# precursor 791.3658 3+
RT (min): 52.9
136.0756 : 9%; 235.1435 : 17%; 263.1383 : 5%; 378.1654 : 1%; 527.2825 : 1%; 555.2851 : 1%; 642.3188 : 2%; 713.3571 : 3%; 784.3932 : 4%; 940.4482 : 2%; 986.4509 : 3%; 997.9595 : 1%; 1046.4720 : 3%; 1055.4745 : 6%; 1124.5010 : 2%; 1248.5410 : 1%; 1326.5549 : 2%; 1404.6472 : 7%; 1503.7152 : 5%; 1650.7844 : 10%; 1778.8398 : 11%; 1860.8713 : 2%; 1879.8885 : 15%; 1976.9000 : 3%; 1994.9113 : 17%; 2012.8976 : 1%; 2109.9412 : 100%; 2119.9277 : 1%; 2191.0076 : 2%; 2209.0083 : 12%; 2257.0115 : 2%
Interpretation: YVDDTQFVRFDSDAASPRGEP (99%)
Molecular formula: C103H150N28O37; Mass error: +1.6 ppm; Intensity explained: 96%; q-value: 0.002; Protein match: HLA class I histocompatibility antigen, C alpha chain (HLA-C, P10321); Residues: 51-71; Organism: Homo sapiens; Measured neutral mass: 2371.076 Da
Interpreted peaks:
* 555.2851 = y5
* 642.3188 = y6
* 713.3571 = y7
* 784.3932 = y8
* 986.4509 = y10
* 1248.5410 = y12
* 1404.6472 = y13
* 1503.7152 = y14
* 1650.7844 = y15
* 1778.8398 = y16
* 1879.8885 = y17
* 940.4482 = y17(2+)
* 1994.9113 = y18
* 997.9595 = y18(2+)
* 2109.9412 = y19
* 1055.4745 = y19(2+)
* 2209.0083 = y20
* 263.1383 = b2
* 378.1654 = b3
* 2257.0115 = b20
* 1976.9000 = y18-18
* 1046.4720 = y19-18(2+)
* 2191.0076 = y20-18
* 235.1435 = a2
* 136.0756 = immonium Y

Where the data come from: The biological source of the sample is Homo sapiens. The sample: strain: C8166; material: T cell line cells; treatment: HIV-1 IIIB infection; extract: HLA class I-bound peptides (W6/32 immunoprecipitation). Prep note: protease digestion skipped. The mass spectrometer was Orbitrap Fusion Lumos.